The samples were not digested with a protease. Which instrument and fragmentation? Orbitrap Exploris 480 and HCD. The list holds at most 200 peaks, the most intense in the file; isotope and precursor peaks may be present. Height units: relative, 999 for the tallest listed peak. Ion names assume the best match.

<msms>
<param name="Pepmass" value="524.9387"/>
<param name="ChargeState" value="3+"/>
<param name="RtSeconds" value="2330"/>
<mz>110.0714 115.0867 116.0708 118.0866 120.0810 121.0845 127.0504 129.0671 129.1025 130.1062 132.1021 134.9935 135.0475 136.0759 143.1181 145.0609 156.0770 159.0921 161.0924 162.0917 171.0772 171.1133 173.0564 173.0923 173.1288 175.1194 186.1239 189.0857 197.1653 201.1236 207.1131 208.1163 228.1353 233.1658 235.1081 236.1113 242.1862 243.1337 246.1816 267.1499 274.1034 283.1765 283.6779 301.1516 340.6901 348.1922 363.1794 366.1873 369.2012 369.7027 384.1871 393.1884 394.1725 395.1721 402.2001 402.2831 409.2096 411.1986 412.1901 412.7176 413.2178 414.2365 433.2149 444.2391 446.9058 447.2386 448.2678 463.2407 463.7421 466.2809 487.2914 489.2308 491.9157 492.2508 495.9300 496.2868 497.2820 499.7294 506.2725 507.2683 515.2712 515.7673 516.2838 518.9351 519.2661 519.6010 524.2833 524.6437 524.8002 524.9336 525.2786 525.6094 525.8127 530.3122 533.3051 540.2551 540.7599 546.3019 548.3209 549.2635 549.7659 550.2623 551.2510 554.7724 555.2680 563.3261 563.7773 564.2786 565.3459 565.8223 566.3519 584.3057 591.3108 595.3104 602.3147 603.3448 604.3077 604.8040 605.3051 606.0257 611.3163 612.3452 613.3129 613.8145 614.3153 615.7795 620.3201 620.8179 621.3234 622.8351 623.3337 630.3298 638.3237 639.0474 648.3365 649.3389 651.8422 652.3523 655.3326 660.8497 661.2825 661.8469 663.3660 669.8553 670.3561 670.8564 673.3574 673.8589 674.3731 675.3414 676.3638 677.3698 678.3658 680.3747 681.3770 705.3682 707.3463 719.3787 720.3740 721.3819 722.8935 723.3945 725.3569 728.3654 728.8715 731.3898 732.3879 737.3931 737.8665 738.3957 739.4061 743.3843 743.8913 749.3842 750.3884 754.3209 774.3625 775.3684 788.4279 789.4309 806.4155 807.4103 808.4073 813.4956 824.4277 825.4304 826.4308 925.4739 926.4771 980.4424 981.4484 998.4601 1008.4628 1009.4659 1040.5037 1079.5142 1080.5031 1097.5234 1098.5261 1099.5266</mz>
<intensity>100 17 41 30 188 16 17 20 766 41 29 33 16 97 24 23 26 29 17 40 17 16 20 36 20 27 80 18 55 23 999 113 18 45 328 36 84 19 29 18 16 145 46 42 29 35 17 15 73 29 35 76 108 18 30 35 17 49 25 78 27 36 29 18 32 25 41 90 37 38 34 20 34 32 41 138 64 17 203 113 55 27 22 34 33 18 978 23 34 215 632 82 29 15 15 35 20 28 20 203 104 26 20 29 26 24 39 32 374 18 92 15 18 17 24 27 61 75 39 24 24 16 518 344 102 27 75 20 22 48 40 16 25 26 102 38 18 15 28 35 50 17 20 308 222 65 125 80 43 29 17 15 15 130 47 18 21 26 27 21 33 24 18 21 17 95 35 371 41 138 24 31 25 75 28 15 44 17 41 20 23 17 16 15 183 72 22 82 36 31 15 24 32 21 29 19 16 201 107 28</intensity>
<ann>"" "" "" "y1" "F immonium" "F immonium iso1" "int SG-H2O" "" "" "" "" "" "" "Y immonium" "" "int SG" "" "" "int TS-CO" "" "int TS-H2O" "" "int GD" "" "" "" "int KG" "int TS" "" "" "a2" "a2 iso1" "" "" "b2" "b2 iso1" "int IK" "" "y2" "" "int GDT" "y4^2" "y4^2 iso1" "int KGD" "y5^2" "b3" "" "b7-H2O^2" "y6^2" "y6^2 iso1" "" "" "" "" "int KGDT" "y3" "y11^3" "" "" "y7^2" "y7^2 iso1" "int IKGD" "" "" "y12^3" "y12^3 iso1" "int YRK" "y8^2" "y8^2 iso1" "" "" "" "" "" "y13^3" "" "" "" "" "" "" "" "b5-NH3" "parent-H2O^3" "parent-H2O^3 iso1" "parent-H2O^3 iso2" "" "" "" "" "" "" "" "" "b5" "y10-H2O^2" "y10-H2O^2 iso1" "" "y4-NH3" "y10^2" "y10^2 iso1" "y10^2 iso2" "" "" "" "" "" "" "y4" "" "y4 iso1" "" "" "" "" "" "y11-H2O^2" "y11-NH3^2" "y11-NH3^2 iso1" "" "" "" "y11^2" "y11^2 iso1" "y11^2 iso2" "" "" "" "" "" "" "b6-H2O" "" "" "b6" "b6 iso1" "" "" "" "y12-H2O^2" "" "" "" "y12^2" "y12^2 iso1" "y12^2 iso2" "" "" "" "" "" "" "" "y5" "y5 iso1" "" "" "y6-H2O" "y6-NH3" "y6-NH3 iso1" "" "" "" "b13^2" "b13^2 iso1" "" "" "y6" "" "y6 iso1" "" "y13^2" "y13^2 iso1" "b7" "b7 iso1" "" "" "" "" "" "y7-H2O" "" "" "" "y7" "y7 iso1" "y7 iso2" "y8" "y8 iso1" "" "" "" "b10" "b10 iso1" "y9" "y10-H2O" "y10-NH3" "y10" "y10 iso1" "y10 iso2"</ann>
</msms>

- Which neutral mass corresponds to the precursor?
  Evaluating 3 × (m/z − 1.00728) gives 1571.794 Da.

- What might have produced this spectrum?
  SFIKGDTSGDYRKV [99%]